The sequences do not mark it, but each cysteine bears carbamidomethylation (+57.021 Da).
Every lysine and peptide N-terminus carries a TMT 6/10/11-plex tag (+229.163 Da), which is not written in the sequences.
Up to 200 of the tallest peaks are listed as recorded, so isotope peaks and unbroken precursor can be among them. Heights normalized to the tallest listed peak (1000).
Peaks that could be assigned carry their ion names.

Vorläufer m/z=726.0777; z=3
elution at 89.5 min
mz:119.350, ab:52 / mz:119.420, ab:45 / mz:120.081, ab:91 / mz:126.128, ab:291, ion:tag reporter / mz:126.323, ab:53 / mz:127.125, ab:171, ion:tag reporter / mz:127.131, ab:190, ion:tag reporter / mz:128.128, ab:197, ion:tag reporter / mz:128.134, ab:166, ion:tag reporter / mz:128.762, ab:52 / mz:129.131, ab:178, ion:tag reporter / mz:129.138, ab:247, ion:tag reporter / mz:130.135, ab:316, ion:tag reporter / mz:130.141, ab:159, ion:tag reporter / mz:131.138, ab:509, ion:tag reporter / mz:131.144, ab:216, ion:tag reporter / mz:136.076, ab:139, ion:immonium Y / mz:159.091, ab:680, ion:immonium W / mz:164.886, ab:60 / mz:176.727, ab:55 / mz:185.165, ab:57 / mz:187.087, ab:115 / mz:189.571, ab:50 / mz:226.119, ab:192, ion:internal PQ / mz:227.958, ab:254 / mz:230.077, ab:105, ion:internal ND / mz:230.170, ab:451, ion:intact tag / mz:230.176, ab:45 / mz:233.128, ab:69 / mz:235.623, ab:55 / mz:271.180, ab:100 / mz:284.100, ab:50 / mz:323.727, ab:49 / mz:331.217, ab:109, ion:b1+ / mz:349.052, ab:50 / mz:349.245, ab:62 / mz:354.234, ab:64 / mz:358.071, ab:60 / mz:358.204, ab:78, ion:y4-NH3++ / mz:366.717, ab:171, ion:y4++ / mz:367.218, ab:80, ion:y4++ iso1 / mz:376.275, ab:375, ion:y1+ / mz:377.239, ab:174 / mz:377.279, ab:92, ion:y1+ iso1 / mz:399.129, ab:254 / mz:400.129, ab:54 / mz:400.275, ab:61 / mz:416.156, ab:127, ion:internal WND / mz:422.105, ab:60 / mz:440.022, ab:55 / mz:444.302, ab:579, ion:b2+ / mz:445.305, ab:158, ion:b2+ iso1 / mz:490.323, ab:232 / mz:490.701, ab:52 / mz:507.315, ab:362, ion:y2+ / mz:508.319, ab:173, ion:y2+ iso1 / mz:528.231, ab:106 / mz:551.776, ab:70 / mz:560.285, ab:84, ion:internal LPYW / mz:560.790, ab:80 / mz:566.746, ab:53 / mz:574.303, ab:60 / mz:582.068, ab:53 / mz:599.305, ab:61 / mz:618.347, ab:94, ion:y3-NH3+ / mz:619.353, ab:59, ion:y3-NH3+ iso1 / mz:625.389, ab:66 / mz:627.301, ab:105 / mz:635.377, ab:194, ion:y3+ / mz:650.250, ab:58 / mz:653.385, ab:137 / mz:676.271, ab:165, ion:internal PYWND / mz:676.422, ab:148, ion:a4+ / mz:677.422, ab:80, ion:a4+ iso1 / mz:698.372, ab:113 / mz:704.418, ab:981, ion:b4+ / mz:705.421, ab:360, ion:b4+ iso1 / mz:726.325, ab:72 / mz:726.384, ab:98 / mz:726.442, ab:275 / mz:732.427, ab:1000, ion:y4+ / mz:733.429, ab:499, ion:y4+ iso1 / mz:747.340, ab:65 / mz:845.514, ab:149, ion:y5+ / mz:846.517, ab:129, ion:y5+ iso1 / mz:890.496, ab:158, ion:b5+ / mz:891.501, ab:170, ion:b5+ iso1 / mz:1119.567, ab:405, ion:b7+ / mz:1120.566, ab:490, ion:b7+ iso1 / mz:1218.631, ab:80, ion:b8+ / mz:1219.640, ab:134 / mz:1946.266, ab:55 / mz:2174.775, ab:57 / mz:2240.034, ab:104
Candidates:
1. TLPYWNDVIIPQMK [99%]
Precursor error: -2.5 ppm
Cleavages seen: 11 of 13
Residues whose order the peaks leave open: P3-Y4, N6-D7

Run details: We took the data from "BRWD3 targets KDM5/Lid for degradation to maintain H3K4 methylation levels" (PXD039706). Taxon: Drosophila melanogaster. Experimental condition: material: embryos; time: 18-24 h after egg laying; extract: anti-HA immunoprecipitation; mixed conditions: BRWD3-HA IP and Oregon-R control IP, 3 replicates each. Digestion was done with trypsin. Spectra from Orbitrap Fusion, fragmentation method HCD.